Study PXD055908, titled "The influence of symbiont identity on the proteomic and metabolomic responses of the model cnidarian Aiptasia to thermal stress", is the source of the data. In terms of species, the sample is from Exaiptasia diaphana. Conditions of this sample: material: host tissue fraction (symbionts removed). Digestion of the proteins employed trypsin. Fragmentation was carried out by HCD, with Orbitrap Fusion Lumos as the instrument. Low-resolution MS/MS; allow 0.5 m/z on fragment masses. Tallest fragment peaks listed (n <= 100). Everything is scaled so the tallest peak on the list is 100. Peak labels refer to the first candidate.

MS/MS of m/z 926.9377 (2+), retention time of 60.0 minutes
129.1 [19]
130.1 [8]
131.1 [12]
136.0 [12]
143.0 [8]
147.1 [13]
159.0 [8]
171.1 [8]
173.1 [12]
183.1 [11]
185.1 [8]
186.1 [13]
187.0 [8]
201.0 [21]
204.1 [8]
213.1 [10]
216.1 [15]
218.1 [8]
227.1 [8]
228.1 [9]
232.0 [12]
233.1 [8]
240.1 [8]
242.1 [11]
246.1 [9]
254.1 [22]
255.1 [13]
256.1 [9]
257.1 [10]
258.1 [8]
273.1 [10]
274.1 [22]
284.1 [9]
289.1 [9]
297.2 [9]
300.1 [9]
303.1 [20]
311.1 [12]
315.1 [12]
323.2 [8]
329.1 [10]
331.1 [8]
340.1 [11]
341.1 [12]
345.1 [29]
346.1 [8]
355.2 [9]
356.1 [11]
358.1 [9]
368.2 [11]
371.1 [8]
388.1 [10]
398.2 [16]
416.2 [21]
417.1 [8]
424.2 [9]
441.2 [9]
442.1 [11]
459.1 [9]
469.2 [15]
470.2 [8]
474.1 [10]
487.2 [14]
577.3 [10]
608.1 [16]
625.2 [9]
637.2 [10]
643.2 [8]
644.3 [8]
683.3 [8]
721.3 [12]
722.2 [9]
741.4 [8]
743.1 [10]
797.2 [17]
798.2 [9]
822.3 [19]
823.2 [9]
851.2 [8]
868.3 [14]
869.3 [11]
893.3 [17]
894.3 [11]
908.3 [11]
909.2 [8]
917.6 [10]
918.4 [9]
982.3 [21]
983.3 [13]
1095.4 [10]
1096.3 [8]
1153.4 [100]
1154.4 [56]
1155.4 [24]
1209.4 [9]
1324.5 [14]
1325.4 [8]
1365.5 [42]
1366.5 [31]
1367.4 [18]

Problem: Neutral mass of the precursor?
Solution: Applying (m/z − 1.00728) × 2 yields 1851.861 Da.

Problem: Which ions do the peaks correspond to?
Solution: b3 = 345.1; b2 = 274.1; y9 = 982.3; b4 = 416.2; y2-NH3 = 201.0; y1-H2O = 129.1; y7 = 797.2; b4-H2O = 398.2; y12 = 1324.5; y8 = 868.3; y9 isotope = 983.3; y1 = 147.1; imm(Y) = 136.0; y10 = 1095.4; y5 = 474.1; y6 = 637.2; a4 = 388.1; y11 = 1209.4; y3 = 289.1; y7 isotope = 798.2; a2 = 246.1; y10 isotope = 1096.3; y2 = 218.1; b4 isotope = 417.1; b7-NH3 = 741.4; y12 isotope = 1325.4

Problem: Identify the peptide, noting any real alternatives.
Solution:
  LC(+57.02)AAIDNLNAC(+57.02)YNAAAK | 0.99

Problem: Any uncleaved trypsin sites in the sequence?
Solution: No.